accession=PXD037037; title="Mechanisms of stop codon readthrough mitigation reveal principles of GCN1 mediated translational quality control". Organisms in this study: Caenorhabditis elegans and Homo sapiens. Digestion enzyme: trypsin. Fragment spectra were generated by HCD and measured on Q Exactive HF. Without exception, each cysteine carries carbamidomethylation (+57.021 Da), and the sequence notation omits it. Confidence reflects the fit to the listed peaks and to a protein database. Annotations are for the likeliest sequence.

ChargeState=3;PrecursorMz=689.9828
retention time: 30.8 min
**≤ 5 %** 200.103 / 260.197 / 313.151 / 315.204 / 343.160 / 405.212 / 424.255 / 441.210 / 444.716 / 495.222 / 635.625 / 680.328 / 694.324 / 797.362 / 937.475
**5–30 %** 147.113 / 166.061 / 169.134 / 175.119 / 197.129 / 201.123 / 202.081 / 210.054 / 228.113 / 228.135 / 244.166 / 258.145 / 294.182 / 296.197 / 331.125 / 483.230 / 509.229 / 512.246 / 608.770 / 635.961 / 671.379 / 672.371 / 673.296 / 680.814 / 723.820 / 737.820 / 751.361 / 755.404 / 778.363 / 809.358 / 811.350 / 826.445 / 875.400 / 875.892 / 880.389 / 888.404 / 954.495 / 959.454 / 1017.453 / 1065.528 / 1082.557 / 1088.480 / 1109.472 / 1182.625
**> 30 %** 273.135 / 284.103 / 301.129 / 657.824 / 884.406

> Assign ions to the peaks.
  301.129 b(2)
  884.406 y(15)^2+
  273.135 a(2)
  147.113 y(1)
  294.182 y(2)
  875.892 y(15)-NH3^2+
  751.361 y(6)
  959.454 y(8)
  778.363 y(13)^2+
  635.961 y(16)^3+ M+1
  1109.472 b(9)
  880.389 b(7)
  875.400 y(15)-H2O^2+
  483.230 int. PDRN
  888.404 y(7)
  680.328 y(5)
  635.625 y(16)^3+
  405.212 y(3)-H2O
  694.324 int. PDRNPN
  444.716 y(7)^2+

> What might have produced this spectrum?
YHPDRNPNDAHAQEEFK
Estimated probability: 99%
Not ruled out: -